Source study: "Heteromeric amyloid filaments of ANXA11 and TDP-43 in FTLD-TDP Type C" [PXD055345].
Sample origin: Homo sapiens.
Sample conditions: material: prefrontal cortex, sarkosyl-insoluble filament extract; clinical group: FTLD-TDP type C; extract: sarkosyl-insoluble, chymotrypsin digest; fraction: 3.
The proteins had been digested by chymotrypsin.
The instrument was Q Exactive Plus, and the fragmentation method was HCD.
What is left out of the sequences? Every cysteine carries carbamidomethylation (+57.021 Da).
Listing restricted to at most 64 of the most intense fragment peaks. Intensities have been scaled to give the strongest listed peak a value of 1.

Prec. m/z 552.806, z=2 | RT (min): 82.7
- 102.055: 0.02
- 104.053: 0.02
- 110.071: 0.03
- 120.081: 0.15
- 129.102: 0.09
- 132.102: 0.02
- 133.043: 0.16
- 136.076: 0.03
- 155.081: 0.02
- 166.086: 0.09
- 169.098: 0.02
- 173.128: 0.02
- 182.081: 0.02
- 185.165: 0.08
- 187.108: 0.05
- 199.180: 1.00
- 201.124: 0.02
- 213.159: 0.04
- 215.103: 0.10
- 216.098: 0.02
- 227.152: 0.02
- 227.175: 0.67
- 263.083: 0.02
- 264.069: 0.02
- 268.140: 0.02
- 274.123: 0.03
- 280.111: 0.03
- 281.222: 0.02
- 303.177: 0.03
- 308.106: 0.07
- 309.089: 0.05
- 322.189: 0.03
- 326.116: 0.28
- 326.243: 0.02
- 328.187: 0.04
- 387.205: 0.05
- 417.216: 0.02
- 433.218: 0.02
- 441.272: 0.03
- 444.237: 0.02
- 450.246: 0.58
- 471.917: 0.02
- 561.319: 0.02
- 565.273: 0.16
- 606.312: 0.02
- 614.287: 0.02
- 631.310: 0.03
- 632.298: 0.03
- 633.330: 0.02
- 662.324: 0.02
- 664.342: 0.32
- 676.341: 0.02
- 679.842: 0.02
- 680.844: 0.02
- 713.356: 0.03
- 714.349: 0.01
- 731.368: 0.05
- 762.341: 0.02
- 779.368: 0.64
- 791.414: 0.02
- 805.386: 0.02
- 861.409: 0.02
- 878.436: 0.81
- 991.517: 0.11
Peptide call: LLVDVDQRF
Match confidence: 99%
Modifications: none
Molecular formula: C50H81N13O15
Bonds covered: 8 of 8
Source protein: Serine/threonine-protein kinase DCLK1 (DCLK1, O15075)
Location: 628-636
Cleavage: one end was not made by the enzyme
Order taken from the database: none
Marked peaks: [(120.081, "immonium F"), (166.086, "y1"), (185.165, "int(LV-CO)"), (187.108, "int(VD-CO)"), (199.180, "a2"), (213.159, "int(LV)"), (215.103, "int(VD)"), (227.175, "b2"), (322.189, "y2"), (326.243, "b3"), (328.187, "int(LVD)"), (433.218, "y3-NH3"), (441.272, "b4"), (450.246, "y3"), (565.273, "y4"), (664.342, "y5"), (762.341, "y6-NH3"), (779.368, "y6"), (861.409, "y7-NH3"), (878.436, "y7"), (991.517, "y8")]